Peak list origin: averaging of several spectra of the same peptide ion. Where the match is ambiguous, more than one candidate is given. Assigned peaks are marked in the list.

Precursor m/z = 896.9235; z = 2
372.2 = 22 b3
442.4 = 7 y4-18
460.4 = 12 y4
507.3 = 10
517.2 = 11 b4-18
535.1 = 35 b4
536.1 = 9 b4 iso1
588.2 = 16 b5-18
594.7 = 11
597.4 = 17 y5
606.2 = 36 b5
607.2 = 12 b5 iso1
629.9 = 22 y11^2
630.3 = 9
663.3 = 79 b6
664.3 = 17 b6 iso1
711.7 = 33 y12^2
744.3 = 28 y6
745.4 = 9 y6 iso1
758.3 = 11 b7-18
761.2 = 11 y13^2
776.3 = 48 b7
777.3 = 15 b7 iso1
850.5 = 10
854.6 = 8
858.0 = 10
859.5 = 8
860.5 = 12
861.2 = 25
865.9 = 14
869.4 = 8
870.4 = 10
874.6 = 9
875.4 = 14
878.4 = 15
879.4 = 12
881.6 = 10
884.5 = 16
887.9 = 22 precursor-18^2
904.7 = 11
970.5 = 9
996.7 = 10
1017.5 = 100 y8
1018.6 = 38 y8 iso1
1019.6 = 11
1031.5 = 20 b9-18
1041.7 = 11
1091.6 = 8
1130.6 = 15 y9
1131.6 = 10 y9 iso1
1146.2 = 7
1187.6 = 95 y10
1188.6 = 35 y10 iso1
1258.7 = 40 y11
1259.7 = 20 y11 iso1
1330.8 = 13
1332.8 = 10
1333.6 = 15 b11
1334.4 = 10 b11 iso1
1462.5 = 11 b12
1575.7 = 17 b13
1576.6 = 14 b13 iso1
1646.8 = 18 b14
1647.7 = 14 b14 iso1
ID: C[Pyro-carbamidomethyl]EVYAGLIC[Carbamidomethyl]FHELAK
Posterior probability: 99%
PTMs: cyclised carbamidomethylation on C1 and carbamidomethylation on C9; Theoretical neutral mass: 1791.8324 Da; Intensity explained: 76%; Taxon: Schizosaccharomyces pombe

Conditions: The sample was prepared from Schizosaccharomyces pombe. Fragmentation type: CID. MS2 resolution: low (0.5 m/z tolerance).